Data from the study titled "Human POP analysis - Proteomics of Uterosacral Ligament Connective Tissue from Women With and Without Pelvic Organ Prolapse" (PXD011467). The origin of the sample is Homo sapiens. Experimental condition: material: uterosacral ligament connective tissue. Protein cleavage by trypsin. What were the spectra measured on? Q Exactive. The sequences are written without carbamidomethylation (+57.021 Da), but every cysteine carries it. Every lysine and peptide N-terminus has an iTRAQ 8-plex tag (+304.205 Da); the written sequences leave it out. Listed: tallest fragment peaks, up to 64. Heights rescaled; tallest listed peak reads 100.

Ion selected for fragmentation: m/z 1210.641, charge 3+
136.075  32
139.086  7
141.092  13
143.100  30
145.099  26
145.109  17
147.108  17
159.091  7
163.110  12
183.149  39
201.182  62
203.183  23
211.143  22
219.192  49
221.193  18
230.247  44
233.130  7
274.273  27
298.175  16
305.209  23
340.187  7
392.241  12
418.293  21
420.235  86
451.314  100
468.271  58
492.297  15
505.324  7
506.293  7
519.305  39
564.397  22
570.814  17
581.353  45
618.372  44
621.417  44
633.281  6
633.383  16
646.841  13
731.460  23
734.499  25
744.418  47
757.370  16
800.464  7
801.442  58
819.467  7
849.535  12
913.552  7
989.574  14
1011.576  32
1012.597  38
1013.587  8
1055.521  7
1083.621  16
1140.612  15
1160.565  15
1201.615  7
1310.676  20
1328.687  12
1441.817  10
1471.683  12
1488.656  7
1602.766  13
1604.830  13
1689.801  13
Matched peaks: 451.314 (y1 +K), 564.397 (y2 +I), 621.417 (y3 +G), 734.499 (y4 +L), 849.535 (y5 +D), 1012.597 (y6 +Y), 1083.621 (y7 +A), 468.271 (b1 +Y), 581.353 (b2 +I), 744.418 (b3 +Y), 801.442 (b4 +G), 1011.576 (b6 +PI), 1140.612 (b7 +E), 1328.687 (b9 +ST), 1604.830 (b11 +IY), 1310.676 (b9-H2O), 298.175 (int(PIS)), 136.075 (Y immonium), 159.091 (W immonium), 305.209 (cleaved tag)
ID: YIYGPIESTIYPISGSSLDWAYDLGIK - 0.99
Mods: only the fixed ones | Elemental formula: C157[13C]14H257N35[15N]2O49 | Calculated monoisotopic mass: 3628.9166 Da | Bonds covered: 15 of 26 | Organism: Homo sapiens | Neutral mass: 3628.901 Da | Stretches of unproven order: P5-I6, S8-T9, I10-Y11, P12-W20